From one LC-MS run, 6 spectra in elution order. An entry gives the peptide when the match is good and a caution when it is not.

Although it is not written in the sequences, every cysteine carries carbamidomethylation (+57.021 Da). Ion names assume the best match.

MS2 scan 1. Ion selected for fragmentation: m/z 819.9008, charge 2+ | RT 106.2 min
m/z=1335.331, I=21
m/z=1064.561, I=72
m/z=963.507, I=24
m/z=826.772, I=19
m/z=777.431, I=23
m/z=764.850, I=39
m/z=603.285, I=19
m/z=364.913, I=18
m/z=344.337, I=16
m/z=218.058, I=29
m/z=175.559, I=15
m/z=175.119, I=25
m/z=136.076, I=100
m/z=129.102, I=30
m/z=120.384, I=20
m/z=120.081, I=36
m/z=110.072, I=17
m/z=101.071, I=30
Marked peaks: 175.119 is y1; 777.431 is y6; 963.507 is y8; 1064.561 is y9; 218.058 is b2; 101.071 is Q immonium; 120.081 is F immonium
Shortlist:
#1 GCQDITSVFLNVER as its M+1 isotope - good
Mods: only the fixed ones; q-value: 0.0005; Order not shown by the fragments: G1-C2, Q3-I5, S7-V8, F9-E13

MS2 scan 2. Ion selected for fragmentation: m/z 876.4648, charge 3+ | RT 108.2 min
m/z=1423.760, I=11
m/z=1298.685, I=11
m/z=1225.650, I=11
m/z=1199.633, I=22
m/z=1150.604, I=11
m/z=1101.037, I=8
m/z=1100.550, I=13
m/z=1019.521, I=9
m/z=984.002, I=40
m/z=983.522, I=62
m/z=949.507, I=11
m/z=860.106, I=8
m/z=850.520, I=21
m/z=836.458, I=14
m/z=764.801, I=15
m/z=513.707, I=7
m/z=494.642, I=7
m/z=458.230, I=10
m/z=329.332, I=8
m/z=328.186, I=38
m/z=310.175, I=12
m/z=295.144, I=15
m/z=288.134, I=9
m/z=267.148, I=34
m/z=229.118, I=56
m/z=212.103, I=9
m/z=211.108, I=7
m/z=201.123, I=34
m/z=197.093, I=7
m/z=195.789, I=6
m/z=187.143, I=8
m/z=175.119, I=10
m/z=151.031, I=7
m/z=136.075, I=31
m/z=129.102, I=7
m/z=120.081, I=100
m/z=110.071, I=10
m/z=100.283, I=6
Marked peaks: 175.119 is y1; 836.458 is y7; 983.522 is y8; 1225.650 is y10; 1100.550 is y18 2+; 1199.633 is y20 2+; 229.118 is b2; 328.186 is b3; 211.108 is b2-H2O; 310.175 is b3-H2O; 1019.521 is b17-NH3 2+; 201.123 is a2; 120.081 is F immonium; 136.075 is Y immonium
Shortlist:
#1 EVVVYAPLCNKQEIFYTAIVNR as its M+1 isotope - tentative
#2 EVVVYAPLCN(deam)KQEIFYTAIVNR - speculative
#3 EVVVYAPLCNKQ(deam)EIFYTAIVNR - speculative
The extra dalton could be deamidation or an isotope peak.

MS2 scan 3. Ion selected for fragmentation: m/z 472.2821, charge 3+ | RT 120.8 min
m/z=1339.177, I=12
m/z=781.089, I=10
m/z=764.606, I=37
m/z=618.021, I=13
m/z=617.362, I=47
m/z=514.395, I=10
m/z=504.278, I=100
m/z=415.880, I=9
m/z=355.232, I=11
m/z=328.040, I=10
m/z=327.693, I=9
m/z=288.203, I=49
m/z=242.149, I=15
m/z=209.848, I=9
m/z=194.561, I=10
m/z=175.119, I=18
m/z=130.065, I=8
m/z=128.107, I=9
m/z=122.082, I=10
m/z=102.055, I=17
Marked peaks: 175.119 is y1; 288.203 is y2; 504.278 is y4; 617.362 is y5; 242.149 is b2; 355.232 is b3; 102.055 is E immonium
Shortlist:
#1 IQIVTEIISEIR as its M+1 isotope - firm
Mods: none; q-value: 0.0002; Order not shown by the fragments: I1-Q2, V4-I7, S9-E10

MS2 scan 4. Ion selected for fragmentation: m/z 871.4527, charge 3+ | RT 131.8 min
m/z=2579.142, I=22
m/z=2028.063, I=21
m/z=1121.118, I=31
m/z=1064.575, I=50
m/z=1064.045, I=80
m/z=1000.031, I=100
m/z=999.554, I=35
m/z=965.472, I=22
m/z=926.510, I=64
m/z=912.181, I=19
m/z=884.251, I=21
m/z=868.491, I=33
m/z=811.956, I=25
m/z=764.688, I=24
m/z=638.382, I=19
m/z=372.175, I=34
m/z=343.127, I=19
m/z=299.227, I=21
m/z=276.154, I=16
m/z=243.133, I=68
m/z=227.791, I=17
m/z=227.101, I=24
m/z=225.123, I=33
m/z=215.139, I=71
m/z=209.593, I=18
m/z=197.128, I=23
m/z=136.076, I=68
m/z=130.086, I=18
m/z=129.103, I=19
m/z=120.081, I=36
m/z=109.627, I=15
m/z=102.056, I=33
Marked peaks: 811.956 is y15 2+; 868.491 is y16 2+; 999.554 is y18 2+; 1064.045 is y19 2+; 243.133 is b2; 372.175 is b3; 965.472 is b17 2+; 225.123 is b2-H2O; 102.056 is a1; 215.139 is a2; 120.081 is F immonium
Shortlist:
#1 ELELEFDLGNLLASDRNPPTVLR as its M+1 isotope - speculative
#2 ELELEFDLGN(deam)LLASDRNPPTVLR - speculative
#3 ELELEFDLGNLLASDRN(deam)PPTVLR - speculative

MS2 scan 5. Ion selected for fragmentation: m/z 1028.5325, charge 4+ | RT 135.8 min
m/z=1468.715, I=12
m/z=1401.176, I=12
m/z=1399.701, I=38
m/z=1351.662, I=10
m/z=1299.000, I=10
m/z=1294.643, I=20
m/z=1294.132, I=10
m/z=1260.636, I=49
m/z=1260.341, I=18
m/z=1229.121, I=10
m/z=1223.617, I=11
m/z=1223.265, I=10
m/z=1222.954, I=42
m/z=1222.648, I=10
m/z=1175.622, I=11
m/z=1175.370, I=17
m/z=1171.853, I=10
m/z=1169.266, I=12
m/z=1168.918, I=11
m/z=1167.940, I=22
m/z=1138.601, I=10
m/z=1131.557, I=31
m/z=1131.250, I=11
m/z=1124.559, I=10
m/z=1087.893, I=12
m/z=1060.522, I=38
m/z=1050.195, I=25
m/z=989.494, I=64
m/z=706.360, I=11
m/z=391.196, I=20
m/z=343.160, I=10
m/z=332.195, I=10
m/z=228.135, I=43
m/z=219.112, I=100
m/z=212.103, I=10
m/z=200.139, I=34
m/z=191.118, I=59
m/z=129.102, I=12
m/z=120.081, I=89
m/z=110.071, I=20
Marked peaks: 706.360 is y6; 989.494 is y8; 1060.522 is y9; 1131.557 is y10; 1294.132 is y24 2+; 1399.701 is y26 2+; 1167.940 is y32 3+; 219.112 is b2; 332.195 is b3; 1169.266 is b32 3+; 129.102 is y1-H2O; 191.118 is a2; 200.139 is internal LN-CO; 212.103 is internal PN; 228.135 is internal LN; 391.196 is internal LNY; 110.071 is H immonium; 120.081 is F immonium; 1294.643 is y24 2+ iso1
Shortlist:
#1 FALNYLQLLVHPNPPSVLFGADKDTEVAAPWTEETVK as its M+1 isotope - speculative
#2 FALNYLQLLVHPN(deam)PPSVLFGADKDTEVAAPWTEETVK - speculative
#3 FALN(deam)YLQLLVHPNPPSVLFGADKDTEVAAPWTEETVK - speculative
#4 FALNYLQ(deam)LLVHPNPPSVLFGADKDTEVAAPWTEETVK - speculative

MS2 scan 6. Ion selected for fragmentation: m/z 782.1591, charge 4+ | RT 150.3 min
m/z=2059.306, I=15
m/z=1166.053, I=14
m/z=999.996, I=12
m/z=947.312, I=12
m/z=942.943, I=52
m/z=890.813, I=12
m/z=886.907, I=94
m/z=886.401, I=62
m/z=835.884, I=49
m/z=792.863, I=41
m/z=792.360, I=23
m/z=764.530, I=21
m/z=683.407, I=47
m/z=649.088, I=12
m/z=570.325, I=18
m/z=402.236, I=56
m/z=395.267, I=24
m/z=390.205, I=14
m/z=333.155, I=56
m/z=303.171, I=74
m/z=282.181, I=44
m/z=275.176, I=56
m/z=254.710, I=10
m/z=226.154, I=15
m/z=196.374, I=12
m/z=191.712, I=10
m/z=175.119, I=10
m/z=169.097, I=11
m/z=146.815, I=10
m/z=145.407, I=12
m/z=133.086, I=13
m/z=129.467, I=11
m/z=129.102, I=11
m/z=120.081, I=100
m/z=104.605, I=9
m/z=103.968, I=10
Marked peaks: 175.119 is y1; 390.205 is y4; 792.360 is y14 2+; 835.884 is y15 2+; 886.401 is y16 2+; 942.943 is y17 2+; 303.171 is b2; 402.236 is b3; 570.325 is b5; 683.407 is b6; 275.176 is a2; 169.097 is internal PA; 282.181 is internal PAL; 333.155 is internal FGQ; 120.081 is F immonium; 792.863 is y14 2+ iso1; 886.907 is y16 2+ iso1
Shortlist:
#1 (+26)-IYVPALIFGQLLTSSNYDDDEKKVTGGR - tentative

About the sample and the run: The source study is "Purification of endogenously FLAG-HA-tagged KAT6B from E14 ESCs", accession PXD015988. Sample from Mus musculus. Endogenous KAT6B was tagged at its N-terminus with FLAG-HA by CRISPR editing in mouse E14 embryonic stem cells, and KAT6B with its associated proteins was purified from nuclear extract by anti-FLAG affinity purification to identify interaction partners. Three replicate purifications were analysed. Sample details: strain: E14 embryonic stem cells; material: nuclear extract; genotype: endogenous N-terminal FLAG-HA-tagged Kat6b; treatment: FLAG affinity purification, bait KAT6B; extract: anti-FLAG pull-down eluate, in-gel trypsin digest. Enzymatic digestion was performed using trypsin. Precursors were fragmented using HCD; instrument: Orbitrap Fusion Lumos.